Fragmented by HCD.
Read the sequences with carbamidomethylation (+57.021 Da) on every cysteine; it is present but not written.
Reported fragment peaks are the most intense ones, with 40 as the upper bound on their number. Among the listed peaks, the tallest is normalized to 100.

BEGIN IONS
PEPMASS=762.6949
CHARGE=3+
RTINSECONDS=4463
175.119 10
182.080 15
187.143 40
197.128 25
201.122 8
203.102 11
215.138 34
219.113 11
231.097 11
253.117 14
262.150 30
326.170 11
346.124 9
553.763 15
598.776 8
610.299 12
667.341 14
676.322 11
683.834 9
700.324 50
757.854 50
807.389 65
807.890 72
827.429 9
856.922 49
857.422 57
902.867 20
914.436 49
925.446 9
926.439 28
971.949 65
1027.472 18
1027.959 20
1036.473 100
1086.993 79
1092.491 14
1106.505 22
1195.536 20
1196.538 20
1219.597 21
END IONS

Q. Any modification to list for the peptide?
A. None to report.

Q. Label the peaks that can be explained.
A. 1036.473 y17++, 1086.993 y18++, 807.890 y13++ isotope, 807.389 y13++, 971.949 y16++, 857.422 y14++ isotope, 757.854 y12++, 856.922 y14++, 914.436 y15++, 187.143 a2, 215.138 b2, 262.150 y2, 926.439 y7, 197.128 b2-H2O, 1027.959 y17-NH3++, 1196.538 y10 isotope, 1195.536 y10, 1027.472 y17-H2O++, 667.341 y5, 676.322 y11++, 203.102 TE-CO internal, 231.097 TE internal, 326.170 b3-H2O, 175.119 y1, 346.124 TED internal

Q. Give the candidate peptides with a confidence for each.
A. ITEDDVVYRPGDCVYIESR
Assignment confidence: 0.99
Alternatives: n/a

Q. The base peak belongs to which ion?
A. The signal at m/z 1036.473 corresponds to y17++, namely the last 17 residues (EDDVVYRPGDCVYIESR), charge 2+.

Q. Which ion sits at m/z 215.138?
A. The peak at m/z 215.138 belongs to b2, i.e. the first 2 residues (IT), charge 1+.

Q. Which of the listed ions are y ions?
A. y1, y2, y5, y7, y10, y11, y12, y13, y14, y15, y16, y17 and y18.

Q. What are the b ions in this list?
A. b2.